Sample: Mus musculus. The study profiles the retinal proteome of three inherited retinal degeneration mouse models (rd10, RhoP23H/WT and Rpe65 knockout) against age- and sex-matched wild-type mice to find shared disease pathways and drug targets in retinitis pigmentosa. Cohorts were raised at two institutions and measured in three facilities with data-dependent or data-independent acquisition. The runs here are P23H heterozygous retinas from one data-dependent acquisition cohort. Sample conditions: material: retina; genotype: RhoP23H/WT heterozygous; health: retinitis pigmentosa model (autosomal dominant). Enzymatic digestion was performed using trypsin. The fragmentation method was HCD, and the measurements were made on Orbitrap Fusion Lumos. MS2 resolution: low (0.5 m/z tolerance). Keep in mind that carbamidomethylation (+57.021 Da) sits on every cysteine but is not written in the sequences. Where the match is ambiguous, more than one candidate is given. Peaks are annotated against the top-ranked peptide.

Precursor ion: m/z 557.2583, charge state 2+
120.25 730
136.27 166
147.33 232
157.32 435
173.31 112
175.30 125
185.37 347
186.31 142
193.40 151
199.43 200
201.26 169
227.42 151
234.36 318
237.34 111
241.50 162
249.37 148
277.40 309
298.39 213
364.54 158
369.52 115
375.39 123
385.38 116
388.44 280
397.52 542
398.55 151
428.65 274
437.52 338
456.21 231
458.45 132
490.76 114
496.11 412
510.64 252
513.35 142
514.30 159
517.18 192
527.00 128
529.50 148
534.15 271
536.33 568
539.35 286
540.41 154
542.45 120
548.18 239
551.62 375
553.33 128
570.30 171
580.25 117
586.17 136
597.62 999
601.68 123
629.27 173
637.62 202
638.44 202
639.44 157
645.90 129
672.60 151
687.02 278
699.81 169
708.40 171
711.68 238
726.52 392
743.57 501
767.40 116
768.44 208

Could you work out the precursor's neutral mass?
Take the m/z, subtract 1.00728, multiply what remains by 2, and you get 1112.502 Da.

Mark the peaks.
y5: 597.62
F immonium: 120.25
y3: 397.52
y6: 726.52
y7^2: 437.52
y2: 234.36
b3: 388.44
y4: 510.64
y1: 147.33
Y immonium: 136.27
y3 M+1: 398.55

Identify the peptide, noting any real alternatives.
[Gln->pyro-Glu]-QEFESIYSK
Est. probability: 99%

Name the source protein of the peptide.
Recoverin (Rcvrn, P34057), residues 47 to 55.